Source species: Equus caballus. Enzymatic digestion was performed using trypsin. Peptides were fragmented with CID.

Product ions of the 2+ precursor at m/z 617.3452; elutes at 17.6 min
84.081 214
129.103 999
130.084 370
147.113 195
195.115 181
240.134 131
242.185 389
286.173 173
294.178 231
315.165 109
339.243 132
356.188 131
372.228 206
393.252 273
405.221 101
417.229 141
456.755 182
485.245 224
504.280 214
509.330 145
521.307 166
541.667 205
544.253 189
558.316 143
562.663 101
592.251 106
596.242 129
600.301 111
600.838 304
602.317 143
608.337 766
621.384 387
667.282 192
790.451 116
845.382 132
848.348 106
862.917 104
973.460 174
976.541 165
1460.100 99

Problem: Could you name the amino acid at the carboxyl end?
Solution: Lysine, symbol K.

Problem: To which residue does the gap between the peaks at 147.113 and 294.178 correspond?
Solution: A residue mass of 147.068, that of phenylalanine (F), matches the observed gap of 147.065.

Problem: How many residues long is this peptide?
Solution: A total of 10 residues.

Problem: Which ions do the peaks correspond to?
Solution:
| m/z | ion |
|---|---|
| 147.113 | y1 +K |
| 294.178 | y2 +F |
| 393.252 | y3 +V |
| 521.307 | y4 +Q |
| 976.541 | y8 |
| 129.103 | y1-H2O |
| 130.084 | y1-NH3 |
| 504.280 | y4-NH3 |
| 240.134 | b2-H2O |
| 608.337 | prec-H2O^2 |
| 84.081 | immonium K-NH3 |

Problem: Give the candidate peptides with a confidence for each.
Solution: EKENLVQVFK, 99%